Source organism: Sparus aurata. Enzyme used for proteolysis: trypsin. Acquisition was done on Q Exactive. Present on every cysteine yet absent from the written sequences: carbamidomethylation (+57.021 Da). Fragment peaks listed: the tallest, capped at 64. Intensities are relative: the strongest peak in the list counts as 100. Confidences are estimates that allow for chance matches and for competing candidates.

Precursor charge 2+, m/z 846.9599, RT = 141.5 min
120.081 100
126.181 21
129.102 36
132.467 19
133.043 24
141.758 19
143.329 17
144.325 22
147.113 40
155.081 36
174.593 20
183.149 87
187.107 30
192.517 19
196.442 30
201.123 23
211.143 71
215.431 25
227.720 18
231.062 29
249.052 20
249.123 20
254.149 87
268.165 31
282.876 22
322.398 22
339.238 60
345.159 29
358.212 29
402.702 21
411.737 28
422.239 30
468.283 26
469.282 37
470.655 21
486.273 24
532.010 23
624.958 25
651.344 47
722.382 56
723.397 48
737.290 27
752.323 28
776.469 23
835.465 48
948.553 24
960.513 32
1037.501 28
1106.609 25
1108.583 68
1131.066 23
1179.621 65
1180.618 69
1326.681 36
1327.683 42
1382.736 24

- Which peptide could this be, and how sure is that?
  VGPLFACLIATQFQK - high, 99%

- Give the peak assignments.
  immonium F = 120.081, b3 = 254.149, y10 13C = 1180.618, y9 = 1108.583, y10 = 1179.621, y6 = 722.382, y7 = 835.465, y5 = 651.344, y11 13C = 1327.683, y1 = 147.113, y11 = 1326.681, a2 = 129.102, internal GPL = 268.165, y3 = 422.239, internal ACL = 345.159, internal PLF = 358.212, immonium C(cam) = 133.043, y8 = 948.553